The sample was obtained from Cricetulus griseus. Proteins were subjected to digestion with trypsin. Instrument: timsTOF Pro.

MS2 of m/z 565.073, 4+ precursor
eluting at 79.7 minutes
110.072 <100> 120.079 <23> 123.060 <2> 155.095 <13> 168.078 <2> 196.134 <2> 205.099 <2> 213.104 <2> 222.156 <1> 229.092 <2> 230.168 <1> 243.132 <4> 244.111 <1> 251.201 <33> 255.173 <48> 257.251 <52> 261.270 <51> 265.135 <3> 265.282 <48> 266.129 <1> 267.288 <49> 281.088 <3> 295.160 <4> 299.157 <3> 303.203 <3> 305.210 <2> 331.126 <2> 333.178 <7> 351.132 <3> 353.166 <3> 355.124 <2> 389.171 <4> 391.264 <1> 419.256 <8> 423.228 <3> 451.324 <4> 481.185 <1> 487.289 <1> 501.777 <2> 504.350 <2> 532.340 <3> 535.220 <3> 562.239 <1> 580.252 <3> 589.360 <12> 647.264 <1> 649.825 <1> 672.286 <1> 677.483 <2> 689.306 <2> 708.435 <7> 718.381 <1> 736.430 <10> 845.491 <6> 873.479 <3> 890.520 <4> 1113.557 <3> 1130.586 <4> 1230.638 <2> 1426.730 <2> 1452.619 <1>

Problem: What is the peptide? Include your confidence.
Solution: (tmtpro)-NIGFHQEQGHQLLK(tmtpro), probability 99%

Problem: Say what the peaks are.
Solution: {"imm. H": 110.072, "imm. F": 120.079, "a1": 391.264, "b1": 419.256, "y1": 451.324, "a2": 504.350, "b2": 532.340, "b3": 589.360, "b9-NH3++": 649.825, "y3": 677.483, "a4": 708.435, "b4": 736.430, "a5": 845.491, "b5": 873.479, "b7-NH3": 1113.557, "b7": 1130.586}

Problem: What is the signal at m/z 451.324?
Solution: The peak at m/z 451.324 is y1: the last residue (K), charge 1+.

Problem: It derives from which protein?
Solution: Thiopurine S-methyltransferase (Tpmt, A0A8C2LC84), residues 36 to 49.

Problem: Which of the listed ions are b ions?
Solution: b1, b2, b3, b4, b5 and b7.